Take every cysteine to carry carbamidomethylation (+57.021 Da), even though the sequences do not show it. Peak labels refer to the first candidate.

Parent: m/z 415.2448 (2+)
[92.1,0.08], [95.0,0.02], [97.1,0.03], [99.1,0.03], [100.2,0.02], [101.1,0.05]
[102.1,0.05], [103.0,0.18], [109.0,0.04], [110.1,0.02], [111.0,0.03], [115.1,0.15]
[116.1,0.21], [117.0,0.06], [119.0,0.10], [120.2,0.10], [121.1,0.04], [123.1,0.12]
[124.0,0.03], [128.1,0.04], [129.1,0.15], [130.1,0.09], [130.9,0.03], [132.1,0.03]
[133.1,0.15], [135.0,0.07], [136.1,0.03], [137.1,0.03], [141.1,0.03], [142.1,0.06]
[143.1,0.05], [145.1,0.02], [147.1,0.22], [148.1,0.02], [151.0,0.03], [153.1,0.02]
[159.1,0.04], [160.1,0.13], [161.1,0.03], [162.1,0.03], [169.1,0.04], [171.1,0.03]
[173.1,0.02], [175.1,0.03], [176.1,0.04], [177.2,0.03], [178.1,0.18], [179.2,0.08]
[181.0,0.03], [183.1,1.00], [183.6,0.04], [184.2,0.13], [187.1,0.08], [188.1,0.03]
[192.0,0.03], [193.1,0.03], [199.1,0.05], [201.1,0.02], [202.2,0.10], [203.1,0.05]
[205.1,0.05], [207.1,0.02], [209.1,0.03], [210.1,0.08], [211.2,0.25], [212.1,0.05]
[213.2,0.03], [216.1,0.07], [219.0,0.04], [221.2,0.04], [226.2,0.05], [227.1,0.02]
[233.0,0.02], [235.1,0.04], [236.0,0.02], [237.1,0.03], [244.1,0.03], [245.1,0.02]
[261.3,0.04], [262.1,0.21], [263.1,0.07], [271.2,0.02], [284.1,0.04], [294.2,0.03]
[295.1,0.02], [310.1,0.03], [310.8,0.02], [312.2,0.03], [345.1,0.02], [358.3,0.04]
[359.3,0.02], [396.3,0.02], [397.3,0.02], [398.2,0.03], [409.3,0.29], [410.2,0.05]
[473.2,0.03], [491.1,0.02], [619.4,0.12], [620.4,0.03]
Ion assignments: [(129.1, "y1-H2O"), (147.1, "y1"), (183.1, "a2"), (193.1, "b2-H2O"), (211.2, "b2"), (262.1, "y2"), (409.3, "y3"), (410.2, "y3 isotope"), (619.4, "y5"), (620.4, "y5 isotope")]
Interpretation: PIPIFDK
ID confidence: 0.50
Other contenders: PLPIFDK (prob. 0.50)
The sequence fits with Ile and with Leu.

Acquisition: The proteins had been digested by trypsin. These are HCD spectra. Fragment m/z values are accurate only to about 0.5.